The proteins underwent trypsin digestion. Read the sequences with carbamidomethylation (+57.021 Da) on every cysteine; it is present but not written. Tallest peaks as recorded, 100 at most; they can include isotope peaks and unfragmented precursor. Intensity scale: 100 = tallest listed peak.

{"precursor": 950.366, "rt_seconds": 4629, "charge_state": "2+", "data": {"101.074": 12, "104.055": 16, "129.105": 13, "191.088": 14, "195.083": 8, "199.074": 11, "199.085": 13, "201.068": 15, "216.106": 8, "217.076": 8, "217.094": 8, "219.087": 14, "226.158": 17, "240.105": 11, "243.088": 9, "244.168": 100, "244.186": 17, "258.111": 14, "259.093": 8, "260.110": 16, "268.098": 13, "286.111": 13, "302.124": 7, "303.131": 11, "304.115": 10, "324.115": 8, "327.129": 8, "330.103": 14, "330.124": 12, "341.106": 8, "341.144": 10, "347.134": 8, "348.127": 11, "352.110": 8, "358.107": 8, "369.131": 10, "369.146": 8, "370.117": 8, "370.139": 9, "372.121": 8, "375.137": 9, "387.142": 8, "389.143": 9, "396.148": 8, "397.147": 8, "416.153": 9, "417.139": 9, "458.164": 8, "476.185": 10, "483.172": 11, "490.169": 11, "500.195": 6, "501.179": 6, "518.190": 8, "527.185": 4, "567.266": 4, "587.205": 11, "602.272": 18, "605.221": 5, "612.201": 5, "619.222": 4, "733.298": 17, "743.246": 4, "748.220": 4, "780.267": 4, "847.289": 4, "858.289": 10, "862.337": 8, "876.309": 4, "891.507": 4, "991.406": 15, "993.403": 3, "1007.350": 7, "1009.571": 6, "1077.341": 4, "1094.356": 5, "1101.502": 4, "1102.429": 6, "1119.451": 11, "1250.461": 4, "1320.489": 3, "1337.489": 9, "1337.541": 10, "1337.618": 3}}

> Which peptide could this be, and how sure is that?
MSESQSMQEEMQDDPK, 99%

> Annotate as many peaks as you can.
104.055 [Imm-M], 129.105 [y1-H2O], 191.088 [a2], 201.068 [b2-H2O], 219.087 [b2], 226.158 [y2-H2O], 244.168 [y2], 303.131 [int(SQS)], 304.115 [int(SES)], 330.103 [b3-H2O], 347.134 [int(QSM)], 348.127 [b3], 375.137 [int(MQD)], 389.143 [int(MQE)], 417.139 [b4-H2O], 476.185 [int(SMQE)], 518.190 [int(MQEE)], 602.272 [y5], 733.298 [y6], 862.337 [y7], 876.309 [y15-NH3++], 991.406 [y8], 1102.429 [y9-NH3], 1119.451 [y9], 1250.461 [y10], 1320.489 [y11-NH3], 1337.541 [y11]

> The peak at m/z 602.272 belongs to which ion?
You are looking at y5 at m/z 602.272, which corresponds to the last 5 residues (QDDPK), charge 1+.

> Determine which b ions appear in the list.
b2 and b3.

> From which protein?
DUF417 domain-containing protein (F7209_03585, A0ABD6HTA9, Helicobacter pylori), residues 72 to 87; the same sequence is also encoded elsewhere (other genes: 19).

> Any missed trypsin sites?
No.